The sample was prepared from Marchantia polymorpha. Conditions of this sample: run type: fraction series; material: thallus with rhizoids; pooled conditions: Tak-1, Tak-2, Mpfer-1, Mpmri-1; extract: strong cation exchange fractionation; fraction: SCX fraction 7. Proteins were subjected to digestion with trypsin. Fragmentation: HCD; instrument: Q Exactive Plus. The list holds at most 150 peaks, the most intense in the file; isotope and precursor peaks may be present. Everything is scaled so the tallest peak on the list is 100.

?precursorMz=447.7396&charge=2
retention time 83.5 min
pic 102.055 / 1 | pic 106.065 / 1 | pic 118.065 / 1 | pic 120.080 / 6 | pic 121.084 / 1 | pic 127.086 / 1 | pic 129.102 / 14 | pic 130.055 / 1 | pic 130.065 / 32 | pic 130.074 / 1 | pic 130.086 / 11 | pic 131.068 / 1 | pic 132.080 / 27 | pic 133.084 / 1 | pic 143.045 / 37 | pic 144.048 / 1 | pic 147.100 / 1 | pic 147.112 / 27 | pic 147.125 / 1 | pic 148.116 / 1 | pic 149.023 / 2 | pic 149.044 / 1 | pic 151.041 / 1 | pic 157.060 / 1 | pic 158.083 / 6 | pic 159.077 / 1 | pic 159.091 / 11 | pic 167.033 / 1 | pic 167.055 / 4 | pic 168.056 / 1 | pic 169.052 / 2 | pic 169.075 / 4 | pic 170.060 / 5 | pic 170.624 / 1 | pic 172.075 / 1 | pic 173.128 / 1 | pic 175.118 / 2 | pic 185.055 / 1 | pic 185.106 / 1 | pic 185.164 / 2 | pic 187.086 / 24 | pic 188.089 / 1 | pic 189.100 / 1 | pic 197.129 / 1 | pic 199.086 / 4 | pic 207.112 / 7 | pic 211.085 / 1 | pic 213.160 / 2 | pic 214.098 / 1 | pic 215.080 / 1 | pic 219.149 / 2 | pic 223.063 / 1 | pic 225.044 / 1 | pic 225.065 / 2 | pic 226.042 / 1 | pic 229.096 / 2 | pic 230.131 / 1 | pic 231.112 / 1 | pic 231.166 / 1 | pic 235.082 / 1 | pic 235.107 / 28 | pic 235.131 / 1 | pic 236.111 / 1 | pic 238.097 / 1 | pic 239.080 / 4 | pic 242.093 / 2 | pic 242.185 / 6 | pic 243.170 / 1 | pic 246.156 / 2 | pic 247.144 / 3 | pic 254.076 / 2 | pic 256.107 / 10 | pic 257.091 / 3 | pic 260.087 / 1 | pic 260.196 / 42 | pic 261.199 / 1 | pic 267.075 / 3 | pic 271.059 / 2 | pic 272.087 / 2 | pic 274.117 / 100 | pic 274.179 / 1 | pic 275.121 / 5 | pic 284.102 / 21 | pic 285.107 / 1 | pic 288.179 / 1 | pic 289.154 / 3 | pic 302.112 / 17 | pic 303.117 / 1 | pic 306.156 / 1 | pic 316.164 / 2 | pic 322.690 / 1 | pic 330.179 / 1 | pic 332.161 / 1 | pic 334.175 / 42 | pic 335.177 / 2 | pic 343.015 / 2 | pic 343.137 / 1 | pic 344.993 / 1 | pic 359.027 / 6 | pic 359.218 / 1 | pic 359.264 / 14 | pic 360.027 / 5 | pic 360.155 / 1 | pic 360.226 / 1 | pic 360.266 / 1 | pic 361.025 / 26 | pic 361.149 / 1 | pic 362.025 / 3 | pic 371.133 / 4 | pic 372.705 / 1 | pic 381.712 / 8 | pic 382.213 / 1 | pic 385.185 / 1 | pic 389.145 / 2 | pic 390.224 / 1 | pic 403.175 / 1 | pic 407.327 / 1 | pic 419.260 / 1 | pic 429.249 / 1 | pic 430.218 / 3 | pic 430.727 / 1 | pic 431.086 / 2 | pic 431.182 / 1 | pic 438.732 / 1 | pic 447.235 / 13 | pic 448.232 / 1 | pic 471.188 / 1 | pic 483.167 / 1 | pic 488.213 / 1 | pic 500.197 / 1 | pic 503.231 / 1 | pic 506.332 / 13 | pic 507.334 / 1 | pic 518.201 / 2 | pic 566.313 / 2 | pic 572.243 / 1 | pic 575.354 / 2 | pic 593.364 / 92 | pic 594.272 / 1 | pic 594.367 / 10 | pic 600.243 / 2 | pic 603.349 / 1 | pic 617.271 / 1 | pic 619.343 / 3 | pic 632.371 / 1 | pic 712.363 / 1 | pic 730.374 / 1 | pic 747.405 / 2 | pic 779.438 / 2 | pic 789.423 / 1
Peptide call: DWSFVLK
Conf.: almost certain
Modified residues: none
Chemical formula: C44H63N9O11
Matched intensity: 63%
Order not fixed by the main ion series: none
Assigned peaks: y1 = 147.112; y2 = 260.196; y3 = 359.264; y4 = 506.332; y5 = 593.364; y6 = 779.438; y6^2 = 390.224; b2 = 302.112; b3 = 389.145; y1-H2O = 129.102; y1-NH3 = 130.086; y2-H2O = 242.185; y2-NH3 = 243.170; y5-H2O = 575.354; y5-H2O^2 = 288.179; y6-NH3^2 = 381.712; b2-H2O = 284.102; b3-H2O = 371.133; b4-H2O = 518.201; b5-H2O = 617.271; a2 = 274.117; a3 = 361.149; p-H2O^2 = 438.732; int VL-CO = 185.164; int SF-CO = 207.112; int VL = 213.160; int FV-CO = 219.149; int SF = 235.107; int FV = 247.144; int SFV-H2O = 316.164; int SFV = 334.175; int FVL = 360.226; imm(F) = 120.080; imm(W) = 159.091; imm(F) 13C = 121.084; y1 13C = 148.116; int SF 13C = 236.111; y2 13C = 261.199; a2 13C = 275.121; b2-H2O 13C = 285.107; b2 13C = 303.117; int SFV 13C = 335.177; y6-NH3^2 13C = 382.213; y4 13C = 507.334; y5 13C = 594.367